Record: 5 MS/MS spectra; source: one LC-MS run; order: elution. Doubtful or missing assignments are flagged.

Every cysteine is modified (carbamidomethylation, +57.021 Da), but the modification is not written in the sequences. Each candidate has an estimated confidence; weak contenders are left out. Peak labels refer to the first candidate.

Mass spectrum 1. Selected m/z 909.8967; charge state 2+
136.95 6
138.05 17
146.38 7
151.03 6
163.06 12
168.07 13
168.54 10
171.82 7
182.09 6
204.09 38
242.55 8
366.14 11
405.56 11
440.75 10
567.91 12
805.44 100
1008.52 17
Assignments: none
Shortlist: no reliable match

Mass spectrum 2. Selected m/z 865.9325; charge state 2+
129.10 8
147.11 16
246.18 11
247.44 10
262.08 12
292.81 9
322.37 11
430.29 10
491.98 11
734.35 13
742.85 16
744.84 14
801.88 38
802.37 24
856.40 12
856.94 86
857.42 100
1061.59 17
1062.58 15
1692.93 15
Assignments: none
Shortlist: no peptide assigned

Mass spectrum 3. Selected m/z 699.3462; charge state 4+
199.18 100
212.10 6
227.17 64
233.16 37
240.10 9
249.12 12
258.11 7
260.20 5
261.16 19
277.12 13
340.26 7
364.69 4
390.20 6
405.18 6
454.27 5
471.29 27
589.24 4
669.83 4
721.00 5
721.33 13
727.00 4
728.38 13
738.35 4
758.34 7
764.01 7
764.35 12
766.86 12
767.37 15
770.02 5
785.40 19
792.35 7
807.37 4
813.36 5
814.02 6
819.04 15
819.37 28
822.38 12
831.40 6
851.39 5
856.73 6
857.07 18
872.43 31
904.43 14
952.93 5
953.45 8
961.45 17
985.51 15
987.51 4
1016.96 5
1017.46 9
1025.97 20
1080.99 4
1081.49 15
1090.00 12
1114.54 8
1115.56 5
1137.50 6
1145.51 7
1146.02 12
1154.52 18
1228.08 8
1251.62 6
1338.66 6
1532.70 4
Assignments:
y2 +LK	260.20
y4 +PN	471.29
y6 +PC	728.38
y6(2+)	364.69
y7 +G	785.40
y8 +S	872.43
y9 +L	985.51
y10 +E	1114.54
y11 +H	1251.62
y12 +S	1338.66
y12(2+)	669.83
y13(2+) +H	738.35
y14(2+) +G	766.86
y16(2+) +FQ	904.43
y17(2+) +N	961.45
y18(2+) +E	1025.97
y19(2+) +Q	1090.00
y19(3+)	727.00
y20(2+) +E	1154.52
y20(3+)	770.02
y21(3+) +F	819.04
y22(3+) +I	856.73
b2 +II	227.17
b3 +I	340.26
b8	987.51
y4-17	454.27
y15-17(2+)	822.38
y17-17(2+)	952.93
y18-18(2+)	1016.96
y18-17(2+)	1017.46
y19-18(2+)	1080.99
y19-17(2+)	1081.49
y20-18(2+)	1145.51
y20-17(2+)	1146.02
b16-17(2+)	953.45
a2	199.18
int(PN)	212.10
int(IF-28)	233.16
int(EQ-18)	240.10
int(FE-28)	249.12
int(EQ)	258.11
int(IF)	261.16
int(FE)	277.12
int(IFE)	390.20
int(FEQ)	405.18
y14(2+) iso1	767.37
y21(3+) iso1	819.37
y22(3+) iso1	857.07
Shortlist:
1. IIIFEQENFQGHSHELSGPCPNLK	0.99

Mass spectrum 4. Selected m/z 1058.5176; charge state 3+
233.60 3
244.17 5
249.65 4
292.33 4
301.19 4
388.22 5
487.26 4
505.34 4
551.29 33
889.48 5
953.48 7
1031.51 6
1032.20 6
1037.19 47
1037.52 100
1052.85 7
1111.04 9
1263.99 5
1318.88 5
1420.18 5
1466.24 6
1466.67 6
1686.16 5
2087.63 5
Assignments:
y2 +PK	244.17
y3 +G	301.19
y4 +S	388.22
y9	953.48
b9(2+)	551.29
b20(2+)	1111.04
y9-64	889.48
precursor-64(3+)	1037.19
precursor-17(3+)	1052.85
precursor-64(3+) iso1	1037.52
Shortlist:
1. RYRLPSNVDQSALSCSLSADGM(ox)LTFSGPK	0.60

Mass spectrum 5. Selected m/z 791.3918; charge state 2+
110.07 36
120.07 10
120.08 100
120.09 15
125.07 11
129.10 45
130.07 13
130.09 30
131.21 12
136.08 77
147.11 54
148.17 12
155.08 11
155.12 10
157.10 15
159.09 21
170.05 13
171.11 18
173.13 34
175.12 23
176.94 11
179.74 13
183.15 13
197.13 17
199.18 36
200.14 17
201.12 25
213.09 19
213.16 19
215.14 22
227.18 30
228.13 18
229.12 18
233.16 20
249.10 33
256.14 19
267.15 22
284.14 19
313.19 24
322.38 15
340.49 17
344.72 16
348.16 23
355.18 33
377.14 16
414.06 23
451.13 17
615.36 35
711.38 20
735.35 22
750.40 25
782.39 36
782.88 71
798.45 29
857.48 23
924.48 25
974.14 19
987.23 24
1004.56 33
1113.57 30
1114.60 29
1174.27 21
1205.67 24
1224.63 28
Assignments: none
Shortlist: unassigned

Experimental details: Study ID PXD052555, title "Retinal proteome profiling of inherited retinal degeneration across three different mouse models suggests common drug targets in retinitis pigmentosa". The sample material stems from Mus musculus. Retinal proteomes of inherited retinal degeneration mouse models were compared with age- and sex-matched wild-type mice to find shared disease pathways and possible drug targets in retinitis pigmentosa. This set holds the rd10 cohort reared in darkness to postnatal day 28, then moved to cyclic light and sampled at postnatal day 38, with 6 rd10 and 6 wild-type retinas analysed by data-dependent acquisition. Recorded for this sample: material: retina; genotype: Pde6b rd10 homozygous; health: retinitis pigmentosa model; time: postnatal day 38; setting: dark rearing to postnatal day 28, then cyclic light rearing for 9 days; sex: female. Proteins were subjected to digestion with trypsin. Fragment spectra were generated by HCD and measured on Q Exactive.